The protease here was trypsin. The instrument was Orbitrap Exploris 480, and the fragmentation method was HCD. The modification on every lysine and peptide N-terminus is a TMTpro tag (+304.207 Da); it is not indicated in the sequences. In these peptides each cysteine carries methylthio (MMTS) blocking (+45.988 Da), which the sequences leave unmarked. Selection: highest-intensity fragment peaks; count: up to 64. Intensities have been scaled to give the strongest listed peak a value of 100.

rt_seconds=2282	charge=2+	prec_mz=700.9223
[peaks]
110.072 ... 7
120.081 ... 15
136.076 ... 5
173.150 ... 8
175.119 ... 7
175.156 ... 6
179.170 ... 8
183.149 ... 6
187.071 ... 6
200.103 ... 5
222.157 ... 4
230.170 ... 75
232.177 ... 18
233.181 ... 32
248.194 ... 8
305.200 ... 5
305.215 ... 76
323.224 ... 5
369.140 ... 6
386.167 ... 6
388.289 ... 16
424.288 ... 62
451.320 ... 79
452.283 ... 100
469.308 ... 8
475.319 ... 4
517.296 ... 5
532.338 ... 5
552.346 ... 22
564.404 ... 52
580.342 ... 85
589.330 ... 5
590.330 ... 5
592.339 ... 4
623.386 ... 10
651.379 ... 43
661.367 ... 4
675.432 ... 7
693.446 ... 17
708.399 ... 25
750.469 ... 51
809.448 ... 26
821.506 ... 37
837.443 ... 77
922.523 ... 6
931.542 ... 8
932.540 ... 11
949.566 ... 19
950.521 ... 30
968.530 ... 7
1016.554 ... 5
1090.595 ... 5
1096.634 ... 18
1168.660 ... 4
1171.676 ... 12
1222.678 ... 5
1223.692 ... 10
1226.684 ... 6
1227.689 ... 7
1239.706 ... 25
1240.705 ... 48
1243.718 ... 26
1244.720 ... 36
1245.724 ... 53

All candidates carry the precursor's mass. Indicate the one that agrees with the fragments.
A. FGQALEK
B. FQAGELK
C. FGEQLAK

Candidate B. For the b and y ions, the match counts are 6 for A, 12 for B and 4 for C.

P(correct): 99%
Matched peaks:
y1: 451.32
y2: 564.40
y3: 693.45
y4: 750.47
y5: 821.51
y6: 949.57
b1: 452.28
b2: 580.34
b3: 651.38
b4: 708.40
b5: 837.44
b6: 950.52
y3-18: 675.43
y6-17: 932.54
a1: 424.29
a2: 552.35
a3: 623.39
a5: 809.45
GE internal: 187.07
QA internal: 200.10
QAGE internal: 386.17
imm. F: 120.08
whole tag: 305.22